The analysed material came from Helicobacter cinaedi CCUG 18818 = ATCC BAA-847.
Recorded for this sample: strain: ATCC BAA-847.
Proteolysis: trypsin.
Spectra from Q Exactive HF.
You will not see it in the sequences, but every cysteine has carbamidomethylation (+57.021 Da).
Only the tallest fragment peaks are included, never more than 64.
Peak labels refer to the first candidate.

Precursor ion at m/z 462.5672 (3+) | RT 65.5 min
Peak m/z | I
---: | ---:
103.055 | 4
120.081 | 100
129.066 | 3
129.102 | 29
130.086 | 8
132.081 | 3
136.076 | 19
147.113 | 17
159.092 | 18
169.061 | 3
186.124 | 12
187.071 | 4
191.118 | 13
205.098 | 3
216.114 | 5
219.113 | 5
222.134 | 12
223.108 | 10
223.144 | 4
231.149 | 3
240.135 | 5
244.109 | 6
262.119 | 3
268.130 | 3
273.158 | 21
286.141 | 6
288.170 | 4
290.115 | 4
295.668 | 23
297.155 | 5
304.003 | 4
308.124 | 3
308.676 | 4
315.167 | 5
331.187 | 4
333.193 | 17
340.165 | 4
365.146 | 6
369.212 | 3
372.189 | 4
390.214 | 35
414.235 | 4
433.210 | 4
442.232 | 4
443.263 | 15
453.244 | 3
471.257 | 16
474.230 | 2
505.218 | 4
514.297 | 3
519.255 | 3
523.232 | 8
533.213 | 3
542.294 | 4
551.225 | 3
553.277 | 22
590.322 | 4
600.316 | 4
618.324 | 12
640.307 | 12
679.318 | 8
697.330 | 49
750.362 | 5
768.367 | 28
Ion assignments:
| m/z | ion |
|---|---|
| 147.11 | y1 |
| 333.19 | y2 |
| 390.21 | y3 |
| 553.28 | y4 |
| 640.31 | y5 |
| 697.33 | y6 |
| 768.37 | y7 |
| 186.12 | b2 |
| 315.17 | b3 |
| 372.19 | b4 |
| 471.26 | b5 |
| 618.32 | b6 |
| 129.10 | y1-H2O |
| 130.09 | y1-NH3 |
| 679.32 | y6-H2O |
| 340.17 | y6-H2O 2+ |
| 750.36 | y7-H2O |
| 297.16 | b3-H2O |
| 453.24 | b5-H2O |
| 600.32 | b6-H2O |
| 443.26 | a5 |
| 129.07 | int(AG) |
| 169.06 | int(EG-H2O) |
| 187.07 | int(EG) |
| 191.12 | int(FA-CO) |
| 216.11 | int(GW-CO) |
| 219.11 | int(FA) |
| 244.11 | int(GW) |
| 268.13 | int(EGV-H2O) |
| 286.14 | int(EGV) |
| 290.12 | int(GSY-H2O) |
| 308.12 | int(GSY) |
| 365.15 | int(GSYG) |
| 414.24 | int(KEGV) |
| 433.21 | int(EGVF) |
| 120.08 | imm F |
| 136.08 | imm Y |
| 159.09 | imm W |
Candidate sequences:
1. GKEGVFAGSYGWK	confident
Mods: none
Elemental formula: C65H92N16O18
Calculated mass: 1384.6776 Da
Bond coverage: 11 of 12
Protein match: Biotin sulfoxide reductase (bisC, A0AAI8MPH3)
Protein positions: 151-163
Precursor neutral mass: 1384.680 Da